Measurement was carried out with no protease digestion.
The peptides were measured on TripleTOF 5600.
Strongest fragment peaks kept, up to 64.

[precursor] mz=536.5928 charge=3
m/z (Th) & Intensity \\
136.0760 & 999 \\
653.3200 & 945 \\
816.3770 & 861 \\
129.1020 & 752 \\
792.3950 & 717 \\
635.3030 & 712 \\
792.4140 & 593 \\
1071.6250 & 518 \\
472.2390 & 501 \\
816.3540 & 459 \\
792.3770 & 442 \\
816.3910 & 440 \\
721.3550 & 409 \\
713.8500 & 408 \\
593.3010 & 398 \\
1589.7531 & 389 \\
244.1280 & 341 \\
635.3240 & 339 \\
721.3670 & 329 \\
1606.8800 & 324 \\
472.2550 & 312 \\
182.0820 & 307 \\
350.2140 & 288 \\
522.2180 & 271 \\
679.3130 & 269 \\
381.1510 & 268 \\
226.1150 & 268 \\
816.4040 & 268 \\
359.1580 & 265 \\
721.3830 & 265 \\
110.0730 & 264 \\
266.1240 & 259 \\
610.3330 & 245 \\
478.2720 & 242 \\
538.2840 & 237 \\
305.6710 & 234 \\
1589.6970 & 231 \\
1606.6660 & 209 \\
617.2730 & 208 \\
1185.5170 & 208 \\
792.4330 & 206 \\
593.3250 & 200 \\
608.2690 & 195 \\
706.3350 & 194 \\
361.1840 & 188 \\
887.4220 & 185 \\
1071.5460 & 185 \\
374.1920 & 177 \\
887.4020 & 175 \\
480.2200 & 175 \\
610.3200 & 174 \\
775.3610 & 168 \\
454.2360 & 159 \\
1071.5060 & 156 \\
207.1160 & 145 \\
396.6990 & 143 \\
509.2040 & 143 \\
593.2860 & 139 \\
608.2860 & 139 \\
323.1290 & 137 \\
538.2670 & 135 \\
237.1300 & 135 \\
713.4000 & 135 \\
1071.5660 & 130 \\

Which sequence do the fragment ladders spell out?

The uncharged mass of the precursor at m/z 536.5928 (3+) is 1606.757 Da.

y series, read from the C-terminus, beginning at water plus a proton (19.018):
y1 182.0820: +163.0642 = Y
y? 538.2840: +356.2020 = a gap that this step does not resolve
y? 653.3200: +115.0360 = D
y? 816.3770: +163.0570 = Y
y? 887.4220: +71.0450 = A
The whole peptide (MH+) lies 720.34 above the last y ion, matching a gap that this step does not resolve

The b series goes from the N-terminus, and its starting value is a proton (1.007):
b? 350.2140: +349.2067 = a gap that this step does not resolve
b? 478.2720: +128.0580 = Q
b? 593.3010: +115.0290 = D
b? 721.3670: +128.0660 = Q
b? 792.3950: +71.0280 = A
b? 1185.5170: +393.1220 = a gap that this step does not resolve
From the end of the b ladder to the whole peptide (MH+, less water): 404.24 = a gap that this step does not resolve

Between the cleavages of b 1185.5170 and y 538.2840, by the precursor mass: 115.03 = D
Between the cleavages of b 1185.5170 and y 182.0820, by the precursor mass: 241.17 = a gap that fits K + L/I (order open)

That gives <349.2067>QDQAYDD<241.17>Y; these steps do not settle the rest.

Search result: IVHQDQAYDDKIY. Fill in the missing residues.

349.2067 Da is IVH, whose residues add up to 349.211.
241.17 Da is KI, whose residues add up to 241.179.
The whole peptide comes to 1606.763 Da, against 1606.757 measured.

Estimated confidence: 0.99
Annotated peaks:
m/z 110.0730: imm H
m/z 136.0760: imm Y
m/z 182.0820: y1
m/z 350.2140: b3
m/z 359.1580: DDK internal
m/z 361.1840: b6^2
m/z 381.1510: HQD internal
m/z 396.6990: b7^2
m/z 472.2390: DDKI internal
m/z 478.2720: b4
m/z 480.2200: VHQD internal
m/z 509.2040: HQDQ internal
m/z 522.2180: YDDK internal
m/z 538.2840: y4
m/z 593.3010: b5
m/z 635.3030: y5-H2O
m/z 653.3200: y5
m/z 713.8500: b12^2
m/z 721.3670: b6
m/z 775.3610: b7-NH3
m/z 792.3950: b7
m/z 816.3770: y6
m/z 887.4220: y7
m/z 1185.5170: b10